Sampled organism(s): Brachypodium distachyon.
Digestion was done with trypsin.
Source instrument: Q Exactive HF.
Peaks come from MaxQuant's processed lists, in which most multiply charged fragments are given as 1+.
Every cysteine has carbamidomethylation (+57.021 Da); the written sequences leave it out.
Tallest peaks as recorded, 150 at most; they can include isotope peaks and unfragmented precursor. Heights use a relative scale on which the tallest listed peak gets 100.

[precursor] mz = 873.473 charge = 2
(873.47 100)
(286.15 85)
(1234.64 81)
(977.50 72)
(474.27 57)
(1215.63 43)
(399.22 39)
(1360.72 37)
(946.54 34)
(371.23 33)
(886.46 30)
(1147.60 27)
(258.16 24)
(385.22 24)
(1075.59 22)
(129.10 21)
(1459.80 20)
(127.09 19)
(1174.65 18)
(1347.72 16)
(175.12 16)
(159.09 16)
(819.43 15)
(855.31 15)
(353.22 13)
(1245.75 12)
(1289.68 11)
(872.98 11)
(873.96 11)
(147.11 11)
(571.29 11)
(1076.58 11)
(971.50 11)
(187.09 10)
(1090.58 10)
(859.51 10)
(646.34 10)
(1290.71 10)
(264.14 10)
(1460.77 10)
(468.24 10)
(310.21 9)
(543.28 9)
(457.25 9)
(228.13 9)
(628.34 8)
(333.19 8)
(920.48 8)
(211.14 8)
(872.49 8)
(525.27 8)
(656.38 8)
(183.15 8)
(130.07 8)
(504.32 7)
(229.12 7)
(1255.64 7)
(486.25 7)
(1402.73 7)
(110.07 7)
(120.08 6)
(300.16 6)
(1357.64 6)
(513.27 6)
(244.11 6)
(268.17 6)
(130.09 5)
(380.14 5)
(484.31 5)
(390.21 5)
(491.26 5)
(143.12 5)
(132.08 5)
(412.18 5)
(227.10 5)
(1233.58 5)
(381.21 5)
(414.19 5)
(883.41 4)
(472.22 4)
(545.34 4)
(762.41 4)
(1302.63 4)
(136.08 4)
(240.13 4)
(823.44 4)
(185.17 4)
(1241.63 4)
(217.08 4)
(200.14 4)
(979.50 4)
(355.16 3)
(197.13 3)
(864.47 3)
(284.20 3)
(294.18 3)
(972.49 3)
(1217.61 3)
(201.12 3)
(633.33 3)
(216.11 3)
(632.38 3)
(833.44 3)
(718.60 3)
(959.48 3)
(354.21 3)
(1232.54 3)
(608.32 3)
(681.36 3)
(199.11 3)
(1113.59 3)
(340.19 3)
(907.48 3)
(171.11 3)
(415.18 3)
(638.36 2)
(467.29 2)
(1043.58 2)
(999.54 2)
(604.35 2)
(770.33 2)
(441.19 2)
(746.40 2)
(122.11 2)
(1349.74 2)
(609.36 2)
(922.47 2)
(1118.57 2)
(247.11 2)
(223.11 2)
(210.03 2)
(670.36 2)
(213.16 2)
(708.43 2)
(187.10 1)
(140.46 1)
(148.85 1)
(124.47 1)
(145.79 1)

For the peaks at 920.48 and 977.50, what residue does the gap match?
The gap amounts to 57.02; the matching residue is glycine (G) at residue mass 57.02.

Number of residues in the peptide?
It contains 19 residues.

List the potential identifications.
IDGLISGIGTGGTITGTGR (confident)

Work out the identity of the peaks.
| m/z | ion |
|---|---|
| 873.47 | p++ |
| 1234.64 | y14 |
| 977.50 | y11 |
| 399.22 | b4 |
| 371.23 | a4 |
| 1147.60 | y13 |
| 1347.72 | y15 |
| 175.12 | y1 |
| 819.43 | y9 |
| 1090.58 | y12 |
| 228.13 | GIG internal |
| 333.19 | y3 |
| 920.48 | y10 |
| 229.12 | b2 |
| 390.21 | y4 |
| 491.26 | y5 |
| 381.21 | b4-H2O |
| 762.41 | y8 |
| 864.47 | p-H2O++ |
| 284.20 | GLI internal |
| 1217.61 | y14-NH3 |
| 201.12 | a2 |
| 959.48 | y11-H2O |

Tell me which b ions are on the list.
b2 and b4.